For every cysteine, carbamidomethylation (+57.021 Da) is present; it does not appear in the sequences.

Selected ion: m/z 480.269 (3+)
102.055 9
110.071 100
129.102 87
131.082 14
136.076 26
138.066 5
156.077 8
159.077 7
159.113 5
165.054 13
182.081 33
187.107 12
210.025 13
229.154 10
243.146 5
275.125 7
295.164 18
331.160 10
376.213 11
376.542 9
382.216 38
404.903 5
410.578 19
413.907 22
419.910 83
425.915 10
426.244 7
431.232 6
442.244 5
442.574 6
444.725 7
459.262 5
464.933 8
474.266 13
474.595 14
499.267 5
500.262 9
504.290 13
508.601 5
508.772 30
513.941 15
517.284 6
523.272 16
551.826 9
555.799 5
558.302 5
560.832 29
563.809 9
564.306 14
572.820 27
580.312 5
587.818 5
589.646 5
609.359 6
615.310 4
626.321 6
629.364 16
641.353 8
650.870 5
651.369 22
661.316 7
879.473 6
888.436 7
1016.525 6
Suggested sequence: HHRTEINKKIY 0.99
Mods: none
Intensity explained: 41%
Bond coverage: 7 of 10
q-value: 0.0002
Taxon: Homo sapiens
Order not fixed by the main ion series: R3-E5, I6-N7
Explained peaks:
102.055 9 immonium E
110.071 100 immonium H
129.102 87 none
131.082 14 none
136.076 26 immonium Y
138.066 5 b2(2+)
156.077 8 none
159.077 7 none
159.113 5 none
165.054 13 none
182.081 33 y1
187.107 12 none
210.025 13 none
229.154 10 none
243.146 5 int. NK
275.125 7 b2
295.164 18 y2
331.160 10 b5(2+)
376.213 11 none
376.542 9 none
382.216 38 none
404.903 5 none
410.578 19 none
413.907 22 none
419.910 83 none
425.915 10 none
426.244 7 none
431.232 6 none
442.244 5 none
442.574 6 none
444.725 7 b7(2+)
459.262 5 none
464.933 8 none
474.266 13 prec-H2O(3+)
474.595 14 prec-NH3(3+)
499.267 5 none
500.262 9 b8-NH3(2+)
504.290 13 none
508.601 5 none
508.772 30 b8(2+)
513.941 15 none
517.284 6 none
523.272 16 none
551.826 9 none
555.799 5 none
558.302 5 none
560.832 29 none
563.809 9 b9-H2O(2+)
564.306 14 b9-NH3(2+)
572.820 27 b9(2+)
580.312 5 none
587.818 5 none
589.646 5 none
609.359 6 none
615.310 4 none
626.321 6 none
629.364 16 b10(2+)
641.353 8 none
650.870 5 none
651.369 22 y10(2+)
661.316 7 b5
879.473 6 none
888.436 7 b7
1016.525 6 none

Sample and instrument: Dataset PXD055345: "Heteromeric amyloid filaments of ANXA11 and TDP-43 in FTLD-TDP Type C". The biological source of the sample is Homo sapiens. Experimental condition: material: prefrontal cortex, sarkosyl-insoluble filament extract; clinical group: FTLD-TDP type C; extract: sarkosyl-insoluble, chymotrypsin digest; fraction: 2. Digestion enzyme: chymotrypsin. The instrument in this experiment was Q Exactive Plus; ions were fragmented by HCD.